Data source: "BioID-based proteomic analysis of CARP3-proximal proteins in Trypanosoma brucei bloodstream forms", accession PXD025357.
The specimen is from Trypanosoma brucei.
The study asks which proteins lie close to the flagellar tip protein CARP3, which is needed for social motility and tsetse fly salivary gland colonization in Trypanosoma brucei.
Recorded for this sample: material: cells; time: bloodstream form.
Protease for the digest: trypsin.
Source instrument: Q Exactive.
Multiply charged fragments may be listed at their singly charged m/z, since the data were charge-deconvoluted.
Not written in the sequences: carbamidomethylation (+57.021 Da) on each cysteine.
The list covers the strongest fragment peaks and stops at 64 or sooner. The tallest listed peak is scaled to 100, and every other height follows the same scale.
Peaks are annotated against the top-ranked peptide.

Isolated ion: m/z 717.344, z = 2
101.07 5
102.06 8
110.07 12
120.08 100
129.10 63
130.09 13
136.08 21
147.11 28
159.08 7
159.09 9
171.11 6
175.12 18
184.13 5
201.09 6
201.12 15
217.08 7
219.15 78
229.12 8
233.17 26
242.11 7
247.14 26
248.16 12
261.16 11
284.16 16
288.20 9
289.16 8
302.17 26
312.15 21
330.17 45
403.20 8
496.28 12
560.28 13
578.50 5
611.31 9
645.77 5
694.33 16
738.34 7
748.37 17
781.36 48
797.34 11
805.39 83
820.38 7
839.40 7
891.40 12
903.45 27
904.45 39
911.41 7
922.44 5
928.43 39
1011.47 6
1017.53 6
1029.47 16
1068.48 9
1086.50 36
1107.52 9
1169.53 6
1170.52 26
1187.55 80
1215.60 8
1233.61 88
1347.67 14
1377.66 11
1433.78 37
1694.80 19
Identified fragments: 101.07 [immonium Q], 120.08 [immonium F], 136.08 [immonium Y], 175.12 [y1], 219.15 [a2], 247.14 [b2], 289.16 [y2], 694.33 [y5], 781.36 [y6], 911.41 [y7-NH3], 928.43 [y7], 1011.47 [y8-H2O], 1029.47 [y8], 1068.48 [y9-H2O], 1086.50 [y9], 1169.53 [y10-H2O], 1170.52 [y10-NH3], 1187.55 [y10]
Assignment: FVTGTFSNQYNR
How sure: confident
Alternative assignments: none
Modified residues: none
Chemical formula: C64H92N18O20
Calculated mass: 1432.6735 Da
Intensity explained: 40%
Bonds covered: 8 of 11
Taxon: Trypanosoma brucei
Precursor neutral mass: 1432.673 Da